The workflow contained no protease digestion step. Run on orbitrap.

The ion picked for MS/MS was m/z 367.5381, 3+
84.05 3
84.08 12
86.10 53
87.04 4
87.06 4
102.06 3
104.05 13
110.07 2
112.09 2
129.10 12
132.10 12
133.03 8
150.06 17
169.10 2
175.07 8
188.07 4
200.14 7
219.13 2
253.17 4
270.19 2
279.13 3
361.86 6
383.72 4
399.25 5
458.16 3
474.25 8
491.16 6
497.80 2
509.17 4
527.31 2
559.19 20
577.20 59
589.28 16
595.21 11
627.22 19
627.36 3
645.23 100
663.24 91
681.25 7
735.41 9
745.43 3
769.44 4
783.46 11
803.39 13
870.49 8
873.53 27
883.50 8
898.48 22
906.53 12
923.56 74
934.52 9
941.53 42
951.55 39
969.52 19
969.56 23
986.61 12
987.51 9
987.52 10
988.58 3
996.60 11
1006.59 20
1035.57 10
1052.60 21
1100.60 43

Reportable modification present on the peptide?
No, none.

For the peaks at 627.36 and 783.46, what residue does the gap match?
gap=156.10; residue=arginine (R); residue mass=156.10

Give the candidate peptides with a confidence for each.
IRNKDRPAM (99%)

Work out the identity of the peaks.
a8 at 923.56 | immonium L/I at 86.10 | p at 1100.60 | b8 at 951.55 | y8-H2O at 969.52 | y1 at 150.06 | y5 at 589.28 | immonium M at 104.05 | immonium K-NH3 at 84.08 | b6 at 783.46 | y8 at 987.52 | b8-NH3 at 934.52 | y4 at 474.25 | p-NH3+++ at 361.86 | int RNK at 399.25 | b2-NH3 at 253.17 | b6-NH3++ at 383.72 | immonium N at 87.06 | b5 at 627.36 | b2 at 270.19 | immonium R-NH3 at 112.09

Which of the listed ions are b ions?
b2, b5, b6 and b8.